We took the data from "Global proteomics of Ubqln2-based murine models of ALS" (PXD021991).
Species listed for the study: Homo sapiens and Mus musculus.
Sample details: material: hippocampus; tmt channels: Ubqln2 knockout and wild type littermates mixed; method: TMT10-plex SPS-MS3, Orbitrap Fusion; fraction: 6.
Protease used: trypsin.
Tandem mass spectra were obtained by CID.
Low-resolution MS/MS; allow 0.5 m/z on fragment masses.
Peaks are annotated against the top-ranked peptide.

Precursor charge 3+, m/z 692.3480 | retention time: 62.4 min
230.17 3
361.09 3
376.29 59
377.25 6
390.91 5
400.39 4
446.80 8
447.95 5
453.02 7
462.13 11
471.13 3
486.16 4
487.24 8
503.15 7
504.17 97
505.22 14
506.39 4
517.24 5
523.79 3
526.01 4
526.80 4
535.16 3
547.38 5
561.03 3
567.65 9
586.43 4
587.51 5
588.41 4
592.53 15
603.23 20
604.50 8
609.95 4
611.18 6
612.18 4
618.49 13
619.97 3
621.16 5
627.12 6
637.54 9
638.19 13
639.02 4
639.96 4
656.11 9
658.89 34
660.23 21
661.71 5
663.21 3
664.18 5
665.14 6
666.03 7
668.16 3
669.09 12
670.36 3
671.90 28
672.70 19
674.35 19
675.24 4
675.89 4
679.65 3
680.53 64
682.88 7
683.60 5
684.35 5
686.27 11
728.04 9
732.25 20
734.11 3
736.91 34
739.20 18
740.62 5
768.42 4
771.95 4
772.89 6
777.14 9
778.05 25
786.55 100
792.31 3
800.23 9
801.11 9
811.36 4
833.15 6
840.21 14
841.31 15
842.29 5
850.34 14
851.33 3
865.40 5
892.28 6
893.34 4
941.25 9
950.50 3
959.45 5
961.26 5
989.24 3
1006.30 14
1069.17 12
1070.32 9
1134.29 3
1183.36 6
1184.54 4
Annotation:
| m/z | ion |
|---|---|
| 786.55 | b12++ |
| 504.17 | y2 |
| 376.29 | y1 |
| 736.91 | b11++ |
| 603.23 | y3 |
| 732.25 | y4 |
| 739.20 | b5 |
| 592.53 | b9++ |
| 841.31 | b13-H2O++ |
| 840.21 | b6 |
| 505.22 | y2 M+1 |
| 850.34 | b13++ |
| 1006.30 | y6 |
| 618.49 | y8++ |
| 669.09 | y9++ |
| 462.13 | b7-H2O++ |
| 686.27 | p-H2O+++ |
| 567.65 | y7++ |
| 777.14 | b12-H2O++ |
| 941.25 | b7 |
| 611.18 | b3 |
| 377.25 | y1 M+1 |
| 892.28 | y5 |
| 1183.36 | b9 |
| 486.16 | y2-H2O |
| 1184.54 | b9 M+1 |
| 668.16 | b4 |
| 361.09 | b1 |
Candidate peptides:
#1 [TMT6plex]-MSYGATTQNC[Carbamidomethyl]EVQK[TMT6plex] [99%]
Modifications: a TMT 6/10/11-plex tag on the N-terminus, carbamidomethylation on C10 and a TMT 6/10/11-plex tag on K14
Theoretical neutral mass: 2074.0229 Da
Precursor mass error: -0.4 ppm
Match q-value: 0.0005
Species: Mus musculus
Order taken from the database: S2-Y3